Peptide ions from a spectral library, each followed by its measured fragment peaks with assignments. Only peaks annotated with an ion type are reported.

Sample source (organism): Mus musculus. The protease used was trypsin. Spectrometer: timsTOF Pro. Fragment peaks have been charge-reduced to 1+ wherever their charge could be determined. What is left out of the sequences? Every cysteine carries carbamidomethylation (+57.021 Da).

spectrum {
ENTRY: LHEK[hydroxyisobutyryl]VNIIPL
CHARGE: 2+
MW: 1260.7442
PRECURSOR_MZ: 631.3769
#mass,int,label
1033.603,1.00,b(8)
920.519,0.66,b(7)
807.437,0.17,b(6)
693.394,0.11,b(5)
229.153,0.08,y(2)
380.190,0.04,b(3)
594.320,0.02,b(4)
404.225,0.02,b(6)^2+
1005.607,0.02,a(8)
779.436,0.01,a(6)
902.506,0.01,b(7)-18
251.147,0.01,b(2)
}
Probability correct: 90%